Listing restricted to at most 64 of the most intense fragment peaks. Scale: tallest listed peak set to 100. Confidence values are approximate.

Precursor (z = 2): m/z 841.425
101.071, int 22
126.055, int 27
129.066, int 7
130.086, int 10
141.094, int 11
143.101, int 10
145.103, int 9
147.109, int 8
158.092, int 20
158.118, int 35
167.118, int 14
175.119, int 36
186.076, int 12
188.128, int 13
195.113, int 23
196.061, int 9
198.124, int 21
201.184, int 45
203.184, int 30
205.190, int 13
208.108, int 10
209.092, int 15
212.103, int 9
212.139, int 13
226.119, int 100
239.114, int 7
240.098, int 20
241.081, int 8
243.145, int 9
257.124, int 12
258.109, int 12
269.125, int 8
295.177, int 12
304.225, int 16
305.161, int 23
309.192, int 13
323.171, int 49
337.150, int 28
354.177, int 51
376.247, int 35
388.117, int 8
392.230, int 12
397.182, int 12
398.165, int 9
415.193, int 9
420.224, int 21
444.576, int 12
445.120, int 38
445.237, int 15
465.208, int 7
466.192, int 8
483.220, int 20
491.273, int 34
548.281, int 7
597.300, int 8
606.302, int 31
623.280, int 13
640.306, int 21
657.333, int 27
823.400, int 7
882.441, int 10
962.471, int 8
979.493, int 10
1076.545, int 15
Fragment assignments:
175.119	y1 +R
657.333	y5
882.441	y7 +PQ
979.493	y8 +P
1076.545	y9 +P
376.247	b1 +(itraq8)-A
491.273	b2 +D
606.302	b3 +D
158.092	y1-NH3
415.193	y3-NH3
640.306	y5-NH3
962.471	y8-NH3
323.171	internal PPQ
354.177	internal QPQ
420.224	internal PPPQ
483.220	internal PQQE
548.281	internal PPQPQ
101.071	imm(Q)
Match: (itraq8)-ADDPPPQPQQER, probability 0.99
Modified residues: an iTRAQ 8-plex tag on the N-terminus | Share of listed intensity explained: 36% | Cleavages seen: 7 of 11

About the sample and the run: In terms of species, the sample is from Rattus rattus. Enzyme: trypsin. Data were collected with HCD fragmentation on LTQ Orbitrap Velos.